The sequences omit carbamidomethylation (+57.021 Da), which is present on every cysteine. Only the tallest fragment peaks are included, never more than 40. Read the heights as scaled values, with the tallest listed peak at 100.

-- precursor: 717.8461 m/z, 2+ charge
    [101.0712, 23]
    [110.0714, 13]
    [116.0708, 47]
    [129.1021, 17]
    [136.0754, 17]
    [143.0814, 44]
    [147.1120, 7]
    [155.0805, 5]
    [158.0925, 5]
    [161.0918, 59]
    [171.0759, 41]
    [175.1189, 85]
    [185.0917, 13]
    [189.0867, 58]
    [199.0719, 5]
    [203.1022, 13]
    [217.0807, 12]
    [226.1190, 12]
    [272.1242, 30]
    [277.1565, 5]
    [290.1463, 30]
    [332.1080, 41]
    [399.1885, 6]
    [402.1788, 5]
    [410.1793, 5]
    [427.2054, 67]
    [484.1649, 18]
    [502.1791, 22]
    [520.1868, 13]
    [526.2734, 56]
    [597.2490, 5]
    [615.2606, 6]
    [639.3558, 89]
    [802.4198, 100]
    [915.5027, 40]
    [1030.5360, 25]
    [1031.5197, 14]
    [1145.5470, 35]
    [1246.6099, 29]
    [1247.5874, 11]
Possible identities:
#1 STTDDLYLVHDR [firm, 99%]
Mods: none
Elemental formula: C61H95N17O23
Calculated monoisotopic mass: 1433.6787 Da
Species: Escherichia coli
What each peak is:
    [101.0712, 23] none
    [110.0714, 13] imm H
    [116.0708, 47] none
    [129.1021, 17] none
    [136.0754, 17] imm Y
    [143.0814, 44] none
    [147.1120, 7] none
    [155.0805, 5] none
    [158.0925, 5] y1-NH3
    [161.0918, 59] a2
    [171.0759, 41] b2-H2O
    [175.1189, 85] y1
    [185.0917, 13] internal TT-H2O
    [189.0867, 58] b2
    [199.0719, 5] internal TD-H2O
    [203.1022, 13] internal TT
    [217.0807, 12] internal TD
    [226.1190, 12] none
    [272.1242, 30] b3-H2O
    [277.1565, 5] internal LY
    [290.1463, 30] y2
    [332.1080, 41] internal TDD
    [399.1885, 6] none
    [402.1788, 5] none
    [410.1793, 5] y3-NH3
    [427.2054, 67] y3
    [484.1649, 18] none
    [502.1791, 22] b5-H2O
    [520.1868, 13] b5
    [526.2734, 56] y4
    [597.2490, 5] none
    [615.2606, 6] b6-H2O
    [639.3558, 89] y5
    [802.4198, 100] y6
    [915.5027, 40] y7
    [1030.5360, 25] y8
    [1031.5197, 14] none
    [1145.5470, 35] b10
    [1246.6099, 29] y10
    [1247.5874, 11] none

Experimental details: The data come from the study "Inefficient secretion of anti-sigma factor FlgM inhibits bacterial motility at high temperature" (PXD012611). Sample source (organism): Escherichia coli. The sample: run type: fraction series; material: cells; pool: peptides of all growth temperatures (37°C and 42°C); extract: high pH reversed-phase peptide fraction. Digested with trypsin. Note that the instrument was Q Exactive.